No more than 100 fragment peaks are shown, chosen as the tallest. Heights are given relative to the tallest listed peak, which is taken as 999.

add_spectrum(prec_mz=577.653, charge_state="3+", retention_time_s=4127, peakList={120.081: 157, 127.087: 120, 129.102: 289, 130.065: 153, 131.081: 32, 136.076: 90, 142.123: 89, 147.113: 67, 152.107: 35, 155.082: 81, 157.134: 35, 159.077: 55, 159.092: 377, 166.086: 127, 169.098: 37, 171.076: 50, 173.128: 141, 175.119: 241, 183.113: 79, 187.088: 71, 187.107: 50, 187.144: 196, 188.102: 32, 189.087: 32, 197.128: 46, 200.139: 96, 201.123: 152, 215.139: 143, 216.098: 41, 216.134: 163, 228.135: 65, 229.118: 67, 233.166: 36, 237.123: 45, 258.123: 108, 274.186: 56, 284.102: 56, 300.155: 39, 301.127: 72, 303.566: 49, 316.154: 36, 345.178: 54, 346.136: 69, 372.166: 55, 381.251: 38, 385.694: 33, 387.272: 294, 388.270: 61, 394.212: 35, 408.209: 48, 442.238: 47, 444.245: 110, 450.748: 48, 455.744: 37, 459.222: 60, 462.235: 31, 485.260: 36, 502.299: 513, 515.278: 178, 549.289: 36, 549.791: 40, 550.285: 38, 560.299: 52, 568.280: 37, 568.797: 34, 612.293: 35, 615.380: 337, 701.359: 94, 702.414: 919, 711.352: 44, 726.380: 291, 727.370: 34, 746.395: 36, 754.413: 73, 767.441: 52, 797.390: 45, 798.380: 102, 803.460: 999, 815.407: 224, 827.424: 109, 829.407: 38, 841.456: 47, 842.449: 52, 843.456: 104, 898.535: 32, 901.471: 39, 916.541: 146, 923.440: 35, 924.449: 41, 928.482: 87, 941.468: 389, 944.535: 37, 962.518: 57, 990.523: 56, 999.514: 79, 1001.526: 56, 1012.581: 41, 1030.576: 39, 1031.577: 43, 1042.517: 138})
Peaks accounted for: y1 175.119, y2 274.186, y3 387.272, y4 502.299, y5 615.380, y6 702.414, y7 803.460, y8 916.541, y9 1030.576, b2 216.134, b3 345.178, b4 444.245, b5 515.278, b6 701.359, b7 815.407, b7²⁺ 408.209, b8 928.482, y8-H2O 898.535, y9-H2O 1012.581, b7-H2O 797.390, b7-NH3 798.380, b8-H2O²⁺ 455.744, b10-H2O²⁺ 549.791, internal TS-H2O 171.076, internal SI-CO 173.128, internal SI-H2O 183.113, internal LT-CO 187.144, internal TS 189.087, internal LT-H2O 197.128, internal NL-CO 200.139, internal SI 201.123, internal LT 215.139, internal NL 228.135, internal EV 229.118, internal AW 258.123, internal EVA 300.155, internal WN 301.127, internal AWN 372.166, W immonium 159.092, y9+i 1031.577
Candidate: SKEVAWNLTSIDLVR, probability 0.99
Modified residues: none
Intensity explained: 61%
Cleavages seen: 13 of 14
Protein match: Peroxisomal acyl-coenzyme A oxidase 1 (ACOX1, Q3SZP5)
Protein's organism: Bos taurus

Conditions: Sampled organism(s): Bos taurus. The sample: strain: German Holstein; material: kidney cortex and medulla; medium: total mixed ration, 15% crude protein. The sample was digested using trypsin. Which instrument? Q Exactive HF.